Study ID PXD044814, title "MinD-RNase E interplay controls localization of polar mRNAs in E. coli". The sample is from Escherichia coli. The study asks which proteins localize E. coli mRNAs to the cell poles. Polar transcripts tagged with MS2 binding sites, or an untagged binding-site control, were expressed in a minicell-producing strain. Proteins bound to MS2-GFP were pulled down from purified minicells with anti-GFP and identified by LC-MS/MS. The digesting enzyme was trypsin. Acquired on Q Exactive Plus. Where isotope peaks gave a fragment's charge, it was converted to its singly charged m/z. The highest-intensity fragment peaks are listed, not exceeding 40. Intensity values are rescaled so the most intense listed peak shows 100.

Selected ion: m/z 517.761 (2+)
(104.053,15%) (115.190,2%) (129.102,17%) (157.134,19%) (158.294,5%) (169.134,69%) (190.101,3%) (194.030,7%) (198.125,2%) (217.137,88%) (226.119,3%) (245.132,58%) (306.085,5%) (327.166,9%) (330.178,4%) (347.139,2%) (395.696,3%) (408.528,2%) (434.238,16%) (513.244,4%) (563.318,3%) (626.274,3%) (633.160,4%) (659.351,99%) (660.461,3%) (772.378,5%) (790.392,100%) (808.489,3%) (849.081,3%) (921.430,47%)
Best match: IMMPQTWK 99%
Chemical formula: C47H75N11O11S2 | Cleavages seen: 4 of 7 | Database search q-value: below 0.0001 | Observed mass: 1033.507 Da
Annotated peaks: y3+ (434.238) | y5+ (659.351) | y5++ (330.178) | y6+ (790.392) | y6++ (395.696) | y7+ (921.430) | b2+ (245.132) | y1-H2O+ (129.102) | y6-H2O+ (772.378) | a2+ (217.137) | internal PQ-CO (198.125) | internal PQ (226.119) | internal PQT (327.166) | internal PQTW (513.244) | imm. M (104.053)